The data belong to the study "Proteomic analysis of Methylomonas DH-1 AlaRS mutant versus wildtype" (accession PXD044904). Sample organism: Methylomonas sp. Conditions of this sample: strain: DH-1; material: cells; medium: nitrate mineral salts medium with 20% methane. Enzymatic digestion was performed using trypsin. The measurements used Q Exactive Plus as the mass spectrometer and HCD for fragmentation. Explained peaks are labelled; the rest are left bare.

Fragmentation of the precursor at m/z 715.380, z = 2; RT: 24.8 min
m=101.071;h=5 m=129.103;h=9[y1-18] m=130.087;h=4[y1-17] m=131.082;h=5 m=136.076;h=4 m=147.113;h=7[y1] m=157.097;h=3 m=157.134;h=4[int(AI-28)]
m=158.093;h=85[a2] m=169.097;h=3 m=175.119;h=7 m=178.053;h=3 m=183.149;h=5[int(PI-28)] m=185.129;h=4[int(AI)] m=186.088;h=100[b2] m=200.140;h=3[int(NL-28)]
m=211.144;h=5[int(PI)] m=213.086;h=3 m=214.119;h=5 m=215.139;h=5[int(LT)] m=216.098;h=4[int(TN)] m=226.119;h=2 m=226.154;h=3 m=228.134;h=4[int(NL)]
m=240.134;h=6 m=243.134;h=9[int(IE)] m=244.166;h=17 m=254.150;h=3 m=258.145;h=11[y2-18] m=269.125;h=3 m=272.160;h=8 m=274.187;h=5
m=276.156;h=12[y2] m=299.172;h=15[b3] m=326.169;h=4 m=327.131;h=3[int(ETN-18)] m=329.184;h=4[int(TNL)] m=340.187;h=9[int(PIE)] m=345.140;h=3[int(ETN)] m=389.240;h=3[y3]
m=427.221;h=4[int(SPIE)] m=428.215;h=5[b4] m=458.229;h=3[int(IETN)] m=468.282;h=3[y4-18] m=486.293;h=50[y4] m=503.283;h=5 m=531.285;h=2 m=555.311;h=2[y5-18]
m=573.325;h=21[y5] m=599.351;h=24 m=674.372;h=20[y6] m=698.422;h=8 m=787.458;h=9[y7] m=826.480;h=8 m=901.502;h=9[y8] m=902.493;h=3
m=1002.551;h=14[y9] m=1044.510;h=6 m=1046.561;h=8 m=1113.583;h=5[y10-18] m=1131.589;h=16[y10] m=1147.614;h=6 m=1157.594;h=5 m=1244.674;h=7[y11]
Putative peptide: (cam)-GAIETNLTSPIEK
Chance of being right: 70%
Neutral mass: 1428.745 Da